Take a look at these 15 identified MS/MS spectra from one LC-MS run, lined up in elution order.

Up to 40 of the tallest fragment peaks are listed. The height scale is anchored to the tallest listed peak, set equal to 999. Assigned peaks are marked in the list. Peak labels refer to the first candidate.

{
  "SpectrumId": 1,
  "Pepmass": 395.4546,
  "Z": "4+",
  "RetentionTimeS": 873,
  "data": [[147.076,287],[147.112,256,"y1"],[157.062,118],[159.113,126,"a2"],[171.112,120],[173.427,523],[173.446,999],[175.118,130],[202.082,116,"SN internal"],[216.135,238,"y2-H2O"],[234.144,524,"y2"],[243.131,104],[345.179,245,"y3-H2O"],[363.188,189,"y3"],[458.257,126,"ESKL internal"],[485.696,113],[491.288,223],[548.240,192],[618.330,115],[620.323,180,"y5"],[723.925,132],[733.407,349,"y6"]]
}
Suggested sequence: VSSNNESKLEKESK
P(correct): 0.90
Precursor mass error: -0.2 ppm
Intensity explained: 43%
Protein: Sporulation protein (CD630_27170, Q183F0)
Residues the ladder does not order: V1-K8, E10-K11

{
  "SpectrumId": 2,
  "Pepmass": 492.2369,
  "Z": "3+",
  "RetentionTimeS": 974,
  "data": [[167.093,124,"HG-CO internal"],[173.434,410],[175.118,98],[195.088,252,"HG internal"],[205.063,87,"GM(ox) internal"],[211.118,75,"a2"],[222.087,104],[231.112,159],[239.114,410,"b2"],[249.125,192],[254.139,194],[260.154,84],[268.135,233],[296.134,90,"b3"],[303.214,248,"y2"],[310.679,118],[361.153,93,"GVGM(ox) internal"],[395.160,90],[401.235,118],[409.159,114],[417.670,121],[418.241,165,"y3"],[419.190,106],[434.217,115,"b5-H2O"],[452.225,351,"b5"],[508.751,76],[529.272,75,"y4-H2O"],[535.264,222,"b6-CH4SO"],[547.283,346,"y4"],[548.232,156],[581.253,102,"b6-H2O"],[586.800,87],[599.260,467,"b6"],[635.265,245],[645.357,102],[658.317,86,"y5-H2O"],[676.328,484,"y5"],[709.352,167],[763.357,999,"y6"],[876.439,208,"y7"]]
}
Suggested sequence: THGVGM(ox)ISEEDRK
P(correct): 0.99
Precursor mass error: +0.5 ppm
Intensity explained: 63%
Protein: Methionine aminopeptidase (map1, Q18CI4)
Residues the ladder does not order: T1-H2, V4-G5, R12-K13

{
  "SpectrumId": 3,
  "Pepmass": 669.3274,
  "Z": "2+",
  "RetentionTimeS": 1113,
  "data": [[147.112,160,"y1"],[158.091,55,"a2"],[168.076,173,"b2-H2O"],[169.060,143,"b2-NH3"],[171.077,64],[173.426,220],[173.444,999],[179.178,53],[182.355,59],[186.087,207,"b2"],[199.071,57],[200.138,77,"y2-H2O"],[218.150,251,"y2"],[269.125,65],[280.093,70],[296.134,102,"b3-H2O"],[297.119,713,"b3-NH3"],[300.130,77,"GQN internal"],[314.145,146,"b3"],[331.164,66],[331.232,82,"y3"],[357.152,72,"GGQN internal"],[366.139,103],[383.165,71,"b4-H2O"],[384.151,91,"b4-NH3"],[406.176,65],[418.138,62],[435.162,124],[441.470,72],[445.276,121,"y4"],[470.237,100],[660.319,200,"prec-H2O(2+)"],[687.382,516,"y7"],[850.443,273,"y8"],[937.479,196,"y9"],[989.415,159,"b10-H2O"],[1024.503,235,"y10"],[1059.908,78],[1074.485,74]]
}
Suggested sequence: QGQSSYGGQNIAK
P(correct): 0.99
Precursor mass error: +2.3 ppm
Intensity explained: 64%
Protein: Cell surface protein cwp19 (cwp19, Q183K2)
Residues the ladder does not order: Q1-G2, G7-Q9

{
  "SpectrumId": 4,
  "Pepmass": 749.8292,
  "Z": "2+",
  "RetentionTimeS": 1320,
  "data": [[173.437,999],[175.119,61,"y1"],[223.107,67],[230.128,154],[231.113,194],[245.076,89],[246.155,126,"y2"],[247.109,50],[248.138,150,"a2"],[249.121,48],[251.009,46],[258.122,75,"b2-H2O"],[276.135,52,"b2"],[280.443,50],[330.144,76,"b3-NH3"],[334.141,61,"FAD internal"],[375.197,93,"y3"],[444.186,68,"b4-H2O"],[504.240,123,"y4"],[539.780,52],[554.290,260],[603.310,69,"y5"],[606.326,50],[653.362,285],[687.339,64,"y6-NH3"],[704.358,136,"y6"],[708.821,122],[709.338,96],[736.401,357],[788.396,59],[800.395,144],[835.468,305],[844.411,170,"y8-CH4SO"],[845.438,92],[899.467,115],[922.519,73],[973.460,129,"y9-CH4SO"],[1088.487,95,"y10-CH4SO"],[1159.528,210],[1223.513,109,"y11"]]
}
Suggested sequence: QFADEGM(ox)TVEEAR
P(correct): 0.99
Precursor mass error: +2.2 ppm
Intensity explained: 30%
Protein: 4-hydroxyphenylacetate decarboxylase glycyl radical subunit (hpdB, Q18CP5)
Residues the ladder does not order: Q1-F2, A3-M7

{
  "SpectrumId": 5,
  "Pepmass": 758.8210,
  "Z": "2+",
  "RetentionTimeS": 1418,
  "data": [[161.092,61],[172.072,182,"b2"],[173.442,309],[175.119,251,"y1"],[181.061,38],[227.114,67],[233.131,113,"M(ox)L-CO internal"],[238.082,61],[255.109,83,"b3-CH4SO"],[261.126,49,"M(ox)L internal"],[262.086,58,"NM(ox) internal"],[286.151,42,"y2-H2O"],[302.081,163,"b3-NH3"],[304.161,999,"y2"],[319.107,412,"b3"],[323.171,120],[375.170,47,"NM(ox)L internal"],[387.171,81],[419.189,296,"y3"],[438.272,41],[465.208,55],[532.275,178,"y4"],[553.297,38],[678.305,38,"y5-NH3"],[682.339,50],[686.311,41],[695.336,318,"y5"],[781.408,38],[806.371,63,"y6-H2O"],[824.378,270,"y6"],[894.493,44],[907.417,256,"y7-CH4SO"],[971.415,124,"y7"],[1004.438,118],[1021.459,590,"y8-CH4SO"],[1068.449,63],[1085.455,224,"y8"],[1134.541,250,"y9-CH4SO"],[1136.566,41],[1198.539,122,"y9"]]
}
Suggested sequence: GNM(ox)LNM(ox)EYIDER
P(correct): 0.99
Precursor mass error: -3.9 ppm
Intensity explained: 80%
Protein: Elongation factor 4 (lepA, Q182F4)
Residues the ladder does not order: G1-N2
Probable co-eluting peptide: TSQNSELNNM(ox)QDLVEDYKK, charge 3, m/z 758.02; its peaks: 438.27 y3; 553.30 y4; 682.34 y5; 781.41 y6; 894.49 y7

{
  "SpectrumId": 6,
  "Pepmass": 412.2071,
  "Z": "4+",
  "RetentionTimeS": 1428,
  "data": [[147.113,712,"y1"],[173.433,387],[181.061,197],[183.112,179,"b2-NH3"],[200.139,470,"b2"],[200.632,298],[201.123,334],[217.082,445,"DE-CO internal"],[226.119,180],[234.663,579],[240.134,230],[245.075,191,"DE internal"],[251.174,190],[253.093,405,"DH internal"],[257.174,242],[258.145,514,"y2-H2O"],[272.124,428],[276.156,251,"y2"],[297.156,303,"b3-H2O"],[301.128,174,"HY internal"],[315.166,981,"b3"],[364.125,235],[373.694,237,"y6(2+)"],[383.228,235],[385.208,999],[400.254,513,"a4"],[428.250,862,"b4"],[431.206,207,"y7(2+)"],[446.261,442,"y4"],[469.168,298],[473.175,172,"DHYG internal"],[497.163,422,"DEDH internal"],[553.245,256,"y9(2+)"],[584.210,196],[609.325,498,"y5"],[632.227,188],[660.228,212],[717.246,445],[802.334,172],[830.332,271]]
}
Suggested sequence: AKDILDEDHYGLEK
P(correct): 0.99
Precursor mass error: -0.1 ppm
Intensity explained: 57%
Protein: Lon protease (lon, Q180E4)
Residues the ladder does not order: A1-K2, D6-E7, G11-L12

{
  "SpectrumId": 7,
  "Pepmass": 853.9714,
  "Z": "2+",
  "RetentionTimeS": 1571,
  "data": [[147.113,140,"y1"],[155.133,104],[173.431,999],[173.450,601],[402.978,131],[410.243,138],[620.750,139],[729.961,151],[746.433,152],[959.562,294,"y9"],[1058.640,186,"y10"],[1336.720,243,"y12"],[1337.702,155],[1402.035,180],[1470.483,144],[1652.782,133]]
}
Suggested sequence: ELKDYVADKLNATVK
P(correct): 0.90
Precursor mass error: +1.9 ppm
Intensity explained: 22%
Protein: CO-methylating acetyl-CoA synthase (CD630_07280, Q189S5)
Residues the ladder does not order: E1-K3, D4-Y5, A7-V14

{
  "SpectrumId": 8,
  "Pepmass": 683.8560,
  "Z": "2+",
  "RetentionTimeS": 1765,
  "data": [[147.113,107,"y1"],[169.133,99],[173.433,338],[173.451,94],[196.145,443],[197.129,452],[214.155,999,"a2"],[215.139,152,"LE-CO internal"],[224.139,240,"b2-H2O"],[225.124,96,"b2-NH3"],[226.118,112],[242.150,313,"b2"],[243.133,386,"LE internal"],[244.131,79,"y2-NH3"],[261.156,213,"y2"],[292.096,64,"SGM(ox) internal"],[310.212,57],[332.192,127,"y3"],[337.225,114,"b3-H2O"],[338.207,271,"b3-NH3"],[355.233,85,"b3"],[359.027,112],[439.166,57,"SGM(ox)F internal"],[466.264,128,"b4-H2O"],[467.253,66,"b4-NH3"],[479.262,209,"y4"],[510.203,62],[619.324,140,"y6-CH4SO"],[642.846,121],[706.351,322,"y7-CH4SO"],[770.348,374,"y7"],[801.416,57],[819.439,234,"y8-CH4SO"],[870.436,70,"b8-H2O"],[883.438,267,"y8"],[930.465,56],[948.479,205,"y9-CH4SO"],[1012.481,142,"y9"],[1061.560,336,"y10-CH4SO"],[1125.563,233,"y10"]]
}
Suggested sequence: QILELSGM(ox)FANK
P(correct): 0.99
Precursor mass error: +0.9 ppm
Intensity explained: 75%
Protein: Class III stress response-related ATPase, AAA+ superfamily (clpC, Q18CA9)
Residues the ladder does not order: Q1-I2, S6-M8

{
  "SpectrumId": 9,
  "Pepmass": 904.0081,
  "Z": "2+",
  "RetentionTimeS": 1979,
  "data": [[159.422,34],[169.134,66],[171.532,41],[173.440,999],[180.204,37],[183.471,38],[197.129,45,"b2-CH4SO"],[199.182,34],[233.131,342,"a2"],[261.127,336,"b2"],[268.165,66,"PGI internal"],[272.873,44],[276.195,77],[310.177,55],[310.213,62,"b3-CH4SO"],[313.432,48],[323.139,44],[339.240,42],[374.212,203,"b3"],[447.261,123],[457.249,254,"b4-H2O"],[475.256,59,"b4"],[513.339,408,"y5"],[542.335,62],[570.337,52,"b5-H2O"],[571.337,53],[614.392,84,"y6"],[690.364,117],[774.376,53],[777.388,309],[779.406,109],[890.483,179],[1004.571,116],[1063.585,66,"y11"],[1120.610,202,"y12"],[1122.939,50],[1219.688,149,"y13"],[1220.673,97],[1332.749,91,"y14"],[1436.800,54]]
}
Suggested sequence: M(ox)IITIVGGGSTFTPGIVK
P(correct): 0.90
Precursor mass error: +3.1 ppm
Intensity explained: 46%
Protein: Glycoside hydrolase, family 4 (CD630_25090, Q182J3)
Residues the ladder does not order: M1-I2, G8-F12, P14-K18

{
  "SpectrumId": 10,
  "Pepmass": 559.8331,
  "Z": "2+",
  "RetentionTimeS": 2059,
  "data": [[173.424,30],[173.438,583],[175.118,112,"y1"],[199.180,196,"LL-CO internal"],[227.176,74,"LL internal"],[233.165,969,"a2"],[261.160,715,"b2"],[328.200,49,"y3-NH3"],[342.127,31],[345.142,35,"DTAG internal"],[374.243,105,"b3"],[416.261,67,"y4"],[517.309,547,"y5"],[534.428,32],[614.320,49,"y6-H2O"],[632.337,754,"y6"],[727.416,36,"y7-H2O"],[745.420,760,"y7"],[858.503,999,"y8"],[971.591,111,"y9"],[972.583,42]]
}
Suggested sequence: FLLIDTAGLR
P(correct): 0.99
Precursor mass error: +1.9 ppm
Intensity explained: 89%
Protein: GTPase Der (der, Q182W6)
Residues the ladder does not order: A7-L9

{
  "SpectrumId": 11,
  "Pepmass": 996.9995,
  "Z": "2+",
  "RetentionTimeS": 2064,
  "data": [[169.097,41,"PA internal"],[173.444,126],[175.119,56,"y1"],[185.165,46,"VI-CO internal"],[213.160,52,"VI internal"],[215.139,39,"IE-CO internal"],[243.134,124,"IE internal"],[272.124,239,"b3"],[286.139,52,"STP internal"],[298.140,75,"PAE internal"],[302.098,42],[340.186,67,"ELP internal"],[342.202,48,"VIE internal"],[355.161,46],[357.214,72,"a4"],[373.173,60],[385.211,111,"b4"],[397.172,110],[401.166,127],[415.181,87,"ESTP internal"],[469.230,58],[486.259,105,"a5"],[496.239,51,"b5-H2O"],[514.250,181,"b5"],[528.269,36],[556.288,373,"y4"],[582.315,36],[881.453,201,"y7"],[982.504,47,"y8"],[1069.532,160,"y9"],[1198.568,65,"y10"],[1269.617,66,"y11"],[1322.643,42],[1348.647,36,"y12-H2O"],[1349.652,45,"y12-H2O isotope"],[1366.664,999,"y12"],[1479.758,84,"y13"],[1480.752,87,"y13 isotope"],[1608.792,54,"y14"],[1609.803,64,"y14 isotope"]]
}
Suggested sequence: GDVIELPAESTPIDFAYR
P(correct): 0.99
Precursor mass error: +0.2 ppm
Intensity explained: 85%
Protein: GTP diphosphokinase (relA, Q183H8)
Residues the ladder does not order: G1-V3, P12-D14, F15-Y17

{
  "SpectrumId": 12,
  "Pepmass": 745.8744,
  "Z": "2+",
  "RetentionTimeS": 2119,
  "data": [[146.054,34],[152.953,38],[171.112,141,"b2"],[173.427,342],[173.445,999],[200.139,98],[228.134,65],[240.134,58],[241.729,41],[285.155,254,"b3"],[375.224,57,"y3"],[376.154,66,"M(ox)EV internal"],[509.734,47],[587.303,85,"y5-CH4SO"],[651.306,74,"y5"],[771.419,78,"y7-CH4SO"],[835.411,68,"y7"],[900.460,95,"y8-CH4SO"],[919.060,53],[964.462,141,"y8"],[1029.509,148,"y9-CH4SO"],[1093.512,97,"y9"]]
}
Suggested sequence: GLNLEEAIM(ox)EVEK
P(correct): 0.99
Precursor mass error: +0.6 ppm
Intensity explained: 42%
Protein: Endonuclease MutS2 (mutS2, Q189Q3)
Residues the ladder does not order: G1-L2, A7-I8, M9-E10, V11-K13

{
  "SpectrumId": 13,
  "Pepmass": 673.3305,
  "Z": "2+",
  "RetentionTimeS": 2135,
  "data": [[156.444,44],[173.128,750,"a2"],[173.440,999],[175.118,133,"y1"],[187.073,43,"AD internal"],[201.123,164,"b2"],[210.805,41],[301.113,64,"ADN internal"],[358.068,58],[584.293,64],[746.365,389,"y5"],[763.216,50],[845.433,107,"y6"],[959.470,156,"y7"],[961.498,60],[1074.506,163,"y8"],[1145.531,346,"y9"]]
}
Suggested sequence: SIADNVYNFFR
P(correct): 0.99
Precursor mass error: +0.1 ppm
Intensity explained: 64%
Protein: UvrABC system protein C (uvrC, Q180Q8)
Residues the ladder does not order: S1-I2, Y7-F10

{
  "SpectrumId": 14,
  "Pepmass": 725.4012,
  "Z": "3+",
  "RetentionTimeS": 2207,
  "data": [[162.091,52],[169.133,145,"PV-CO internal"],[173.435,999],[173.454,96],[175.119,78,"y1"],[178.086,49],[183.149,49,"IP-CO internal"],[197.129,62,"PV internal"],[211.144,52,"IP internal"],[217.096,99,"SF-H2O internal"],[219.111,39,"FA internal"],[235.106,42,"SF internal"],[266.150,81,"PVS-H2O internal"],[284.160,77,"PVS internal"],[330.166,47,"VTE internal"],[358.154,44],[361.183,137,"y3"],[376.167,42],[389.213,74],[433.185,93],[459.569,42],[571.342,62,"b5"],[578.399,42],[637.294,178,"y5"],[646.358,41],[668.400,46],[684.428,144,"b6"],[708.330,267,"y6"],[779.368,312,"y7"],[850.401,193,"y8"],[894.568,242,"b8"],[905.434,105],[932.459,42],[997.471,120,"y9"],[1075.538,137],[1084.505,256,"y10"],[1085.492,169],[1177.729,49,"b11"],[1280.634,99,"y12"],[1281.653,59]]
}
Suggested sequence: IKVTEIPIPVSFAAAFEGER
P(correct): 0.99
Precursor mass error: +1.6 ppm
Intensity explained: 57%
Protein: CO-methylating acetyl-CoA synthase (CD630_07280, Q189S5)
Residues the ladder does not order: I1-E5, P7-I8, P9-V10, F16-E17, G18-E19

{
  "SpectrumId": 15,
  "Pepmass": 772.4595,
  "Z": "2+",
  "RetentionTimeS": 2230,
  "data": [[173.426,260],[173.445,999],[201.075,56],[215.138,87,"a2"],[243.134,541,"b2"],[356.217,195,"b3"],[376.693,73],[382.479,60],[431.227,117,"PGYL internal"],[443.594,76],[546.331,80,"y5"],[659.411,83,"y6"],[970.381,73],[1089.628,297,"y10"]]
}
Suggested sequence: LEIVPGYLITNLAK
P(correct): 0.90
Precursor mass error: +1.5 ppm
Intensity explained: 47%
Protein: Glycosyltransferase (CD630_02400, Q18CX6)
Residues the ladder does not order: L1-E2, P5-L8, T10-K14

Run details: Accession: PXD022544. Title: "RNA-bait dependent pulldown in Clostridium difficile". This sample is of Clostridioides difficile 630 origin. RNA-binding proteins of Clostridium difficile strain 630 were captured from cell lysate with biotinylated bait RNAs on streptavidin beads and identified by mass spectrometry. Sample details: strain: 630; material: cell lysate; extract: RNA-bait pull-down eluate (streptavidin beads). Protease for the digest: trypsin. Fragmentation: HCD; instrument: Orbitrap Fusion.